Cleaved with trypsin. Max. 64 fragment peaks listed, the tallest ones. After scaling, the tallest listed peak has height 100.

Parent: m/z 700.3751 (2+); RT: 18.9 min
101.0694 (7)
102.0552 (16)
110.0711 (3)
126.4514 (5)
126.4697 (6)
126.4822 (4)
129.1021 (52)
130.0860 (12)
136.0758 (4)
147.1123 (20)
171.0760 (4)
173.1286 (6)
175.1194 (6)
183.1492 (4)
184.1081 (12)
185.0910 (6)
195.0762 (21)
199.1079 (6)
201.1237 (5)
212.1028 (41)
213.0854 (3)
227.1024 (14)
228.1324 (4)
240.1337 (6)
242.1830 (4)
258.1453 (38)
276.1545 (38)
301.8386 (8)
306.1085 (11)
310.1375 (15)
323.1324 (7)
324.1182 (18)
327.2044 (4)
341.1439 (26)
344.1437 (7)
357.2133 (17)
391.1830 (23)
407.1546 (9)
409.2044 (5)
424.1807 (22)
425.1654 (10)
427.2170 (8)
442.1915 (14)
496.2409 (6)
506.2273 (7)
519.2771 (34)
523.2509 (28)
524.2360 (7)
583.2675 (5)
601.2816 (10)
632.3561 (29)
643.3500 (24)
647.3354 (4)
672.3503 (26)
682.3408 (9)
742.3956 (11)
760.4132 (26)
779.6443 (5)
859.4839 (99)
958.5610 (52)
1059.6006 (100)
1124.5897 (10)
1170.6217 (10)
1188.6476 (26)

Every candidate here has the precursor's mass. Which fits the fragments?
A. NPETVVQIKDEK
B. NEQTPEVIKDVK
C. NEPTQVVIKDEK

Option A, NPETVVQIKDEK.

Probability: 99%
Interpreted peaks:
147.1123,y1+
276.1545,y2+
391.1830,y3+
519.2771,y4+
632.3561,y5+
760.4132,y6+
859.4839,y7+
958.5610,y8+
1059.6006,y9+
1188.6476,y10+
643.3500,y11++
212.1028,b2+
341.1439,b3+
442.1915,b4+
1124.5897,b10+
129.1021,y1-H2O+
130.0860,y1-NH3+
258.1453,y2-H2O+
1170.6217,y10-H2O+
195.0762,b2-NH3+
323.1324,b3-H2O+
324.1182,b3-NH3+
424.1807,b4-H2O+
425.1654,b4-NH3+
523.2509,b5-H2O+
524.2360,b5-NH3+
184.1081,a2+
173.1286,int(TV-CO)
199.1079,int(PE-CO)
201.1237,int(TV)
227.1024,int(PE)
228.1324,int(VQ)
242.1830,int(IK)
327.2044,int(VVQ)
357.2133,int(IKD)
427.2170,int(PETV)
101.0694,immonium Q
102.0552,immonium E